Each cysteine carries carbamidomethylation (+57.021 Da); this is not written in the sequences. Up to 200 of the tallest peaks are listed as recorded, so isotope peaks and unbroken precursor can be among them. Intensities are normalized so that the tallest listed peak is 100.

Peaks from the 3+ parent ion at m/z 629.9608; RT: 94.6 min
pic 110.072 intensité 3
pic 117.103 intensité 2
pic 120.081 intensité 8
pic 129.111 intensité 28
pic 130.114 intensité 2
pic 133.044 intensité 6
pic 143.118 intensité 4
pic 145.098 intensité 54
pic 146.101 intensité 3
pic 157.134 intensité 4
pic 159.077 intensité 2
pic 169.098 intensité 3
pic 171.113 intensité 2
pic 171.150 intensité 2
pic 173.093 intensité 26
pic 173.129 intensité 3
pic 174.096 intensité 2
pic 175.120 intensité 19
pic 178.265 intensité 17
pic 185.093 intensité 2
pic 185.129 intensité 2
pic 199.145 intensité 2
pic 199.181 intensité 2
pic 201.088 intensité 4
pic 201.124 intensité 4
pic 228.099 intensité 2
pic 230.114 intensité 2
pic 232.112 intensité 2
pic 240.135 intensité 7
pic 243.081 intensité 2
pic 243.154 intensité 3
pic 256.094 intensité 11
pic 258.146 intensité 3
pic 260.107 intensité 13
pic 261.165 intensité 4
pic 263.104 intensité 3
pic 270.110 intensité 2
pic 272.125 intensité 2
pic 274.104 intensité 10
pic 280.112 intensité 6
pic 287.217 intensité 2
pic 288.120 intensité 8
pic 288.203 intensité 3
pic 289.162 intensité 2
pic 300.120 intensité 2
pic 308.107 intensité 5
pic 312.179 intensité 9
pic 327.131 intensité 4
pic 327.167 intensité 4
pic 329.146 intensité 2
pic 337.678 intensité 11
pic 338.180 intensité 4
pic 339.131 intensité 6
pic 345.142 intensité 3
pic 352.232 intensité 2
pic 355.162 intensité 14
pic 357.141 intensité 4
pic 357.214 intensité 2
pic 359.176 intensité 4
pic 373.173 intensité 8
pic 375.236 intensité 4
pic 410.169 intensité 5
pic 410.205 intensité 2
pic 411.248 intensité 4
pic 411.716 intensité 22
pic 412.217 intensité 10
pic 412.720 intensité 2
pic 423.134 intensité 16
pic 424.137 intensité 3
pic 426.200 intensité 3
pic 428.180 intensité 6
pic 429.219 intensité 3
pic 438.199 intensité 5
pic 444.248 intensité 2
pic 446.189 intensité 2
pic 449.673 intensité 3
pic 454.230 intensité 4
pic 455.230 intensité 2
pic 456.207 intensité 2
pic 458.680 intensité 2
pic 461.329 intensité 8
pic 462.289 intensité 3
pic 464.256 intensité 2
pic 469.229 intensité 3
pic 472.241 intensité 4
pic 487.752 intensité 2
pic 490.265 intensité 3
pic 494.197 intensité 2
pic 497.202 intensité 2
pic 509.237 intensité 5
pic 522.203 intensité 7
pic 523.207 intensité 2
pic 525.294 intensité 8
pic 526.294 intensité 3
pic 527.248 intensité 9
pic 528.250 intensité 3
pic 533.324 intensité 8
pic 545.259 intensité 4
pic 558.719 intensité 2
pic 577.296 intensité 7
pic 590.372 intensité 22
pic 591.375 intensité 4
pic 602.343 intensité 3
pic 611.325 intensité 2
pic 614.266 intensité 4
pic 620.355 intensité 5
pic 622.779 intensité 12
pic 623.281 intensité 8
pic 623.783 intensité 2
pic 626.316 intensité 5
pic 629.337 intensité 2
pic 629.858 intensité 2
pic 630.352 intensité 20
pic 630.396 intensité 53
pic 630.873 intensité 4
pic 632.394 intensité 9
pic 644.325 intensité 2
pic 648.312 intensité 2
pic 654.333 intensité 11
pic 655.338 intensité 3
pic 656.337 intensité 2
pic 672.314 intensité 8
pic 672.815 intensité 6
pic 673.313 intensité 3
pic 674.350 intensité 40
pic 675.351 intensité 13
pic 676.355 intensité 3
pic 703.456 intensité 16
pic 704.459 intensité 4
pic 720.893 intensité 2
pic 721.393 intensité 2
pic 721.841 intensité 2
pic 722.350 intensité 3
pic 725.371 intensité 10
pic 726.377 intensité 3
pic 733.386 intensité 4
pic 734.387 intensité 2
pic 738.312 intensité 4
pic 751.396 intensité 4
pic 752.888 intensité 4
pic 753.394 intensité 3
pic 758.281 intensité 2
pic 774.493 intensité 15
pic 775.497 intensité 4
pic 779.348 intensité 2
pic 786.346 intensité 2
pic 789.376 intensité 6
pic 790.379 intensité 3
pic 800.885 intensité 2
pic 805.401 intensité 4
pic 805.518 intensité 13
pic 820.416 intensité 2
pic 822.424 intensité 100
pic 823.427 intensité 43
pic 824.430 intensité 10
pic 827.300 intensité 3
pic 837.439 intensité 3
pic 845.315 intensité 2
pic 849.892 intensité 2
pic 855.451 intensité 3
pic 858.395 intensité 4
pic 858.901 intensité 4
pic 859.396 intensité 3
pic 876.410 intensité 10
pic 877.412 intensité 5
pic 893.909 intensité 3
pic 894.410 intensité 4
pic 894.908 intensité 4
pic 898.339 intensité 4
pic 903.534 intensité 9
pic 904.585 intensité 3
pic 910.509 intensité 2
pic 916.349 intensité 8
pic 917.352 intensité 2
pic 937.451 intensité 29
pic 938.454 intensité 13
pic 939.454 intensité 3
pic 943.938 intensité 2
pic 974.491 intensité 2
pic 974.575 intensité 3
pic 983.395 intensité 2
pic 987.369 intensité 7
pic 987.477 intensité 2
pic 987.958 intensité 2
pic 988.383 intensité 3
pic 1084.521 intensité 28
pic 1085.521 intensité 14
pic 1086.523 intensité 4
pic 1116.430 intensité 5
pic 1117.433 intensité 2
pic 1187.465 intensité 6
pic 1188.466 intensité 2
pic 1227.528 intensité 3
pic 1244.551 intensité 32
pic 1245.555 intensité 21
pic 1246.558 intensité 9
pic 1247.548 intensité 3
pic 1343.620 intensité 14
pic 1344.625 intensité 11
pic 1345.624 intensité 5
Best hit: TADGTVVCFDPAENVHR (firm, 99%)
Modified residues: only the fixed ones; Elemental formula: C79H122N24O28S; Calculated monoisotopic mass: 1886.8581 Da; Precursor mass error: +1.3 ppm; Intensity explained: 57%; Bonds covered: 16 of 16; Measured neutral mass: 1886.861 Da; Residues the ladder does not order: none
Matched peaks:
175.120	y1
312.179	y2
411.248	y3
525.294	y4
654.333	y5
725.371	y6
822.424	y7
411.716	y7^2
937.451	y8
469.229	y8^2
1084.521	y9
1244.551	y10
622.779	y10^2
1343.620	y11
672.314	y11^2
721.841	y12^2
800.885	y14^2
858.395	y15^2
893.909	y16^2
173.093	b2
288.120	b3
345.142	b4
446.189	b5
545.259	b6
644.325	b7
805.401	y7-17
1227.528	y10-17
614.266	y10-17^2
270.110	b3-18
327.131	b4-18
428.180	b5-18
527.248	b6-18
626.316	b7-18
786.346	b8-18
145.098	a2
159.077	internal GT
169.098	internal PA
171.150	internal VV-28
173.129	internal TV-28
199.145	internal VV
201.088	internal AE
201.124	internal TV
232.112	internal VC-28
240.135	internal GTV-18
256.094	internal DGT-18
258.146	internal GTV
260.107	internal VC
263.104	internal FD
274.104	internal DGT
280.112	internal CF-28
308.107	internal CF
357.214	internal GTVV
359.176	internal VVC
373.173	internal DGTV
423.134	internal CFD
522.203	internal VCFD
648.312	internal PAENVH
110.072	Imm-H
120.081	Imm-F
133.044	Imm-C(cam)
146.101	a2 isotope
174.096	b2 isotope
412.217	y7^2 isotope
412.720	y7^2 2nd isotope
424.137	internal CFD isotope
523.207	internal VCFD isotope
526.294	y4 isotope
528.250	b6-18 isotope
623.281	y10^2 isotope
623.783	y10^2 2nd isotope
655.338	y5 isotope
656.337	y5 2nd isotope
672.815	y11^2 isotope
673.313	y11^2 2nd isotope
726.377	y6 isotope
823.427	y7 isotope
824.430	y7 2nd isotope
858.901	y15^2 isotope
859.396	y15^2 2nd isotope
894.410	y16^2 isotope
894.908	y16^2 2nd isotope
938.454	y8 isotope
939.454	y8 2nd isotope
1085.521	y9 isotope
1086.523	y9 2nd isotope
1245.555	y10 isotope
1246.558	y10 2nd isotope
1344.625	y11 isotope
1345.624	y11 2nd isotope

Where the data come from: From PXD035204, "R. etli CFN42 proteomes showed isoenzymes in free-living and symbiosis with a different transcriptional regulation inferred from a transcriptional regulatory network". The sample was sourced from Rhizobium etli CFN 42. The sample: strain: CFN42; material: free-living cells; setting: free-living culture; time: 6 h growth; medium: minimal medium with ammonium chloride and succinate. Cleavage enzyme: trypsin. Data were collected with HCD fragmentation on LTQ.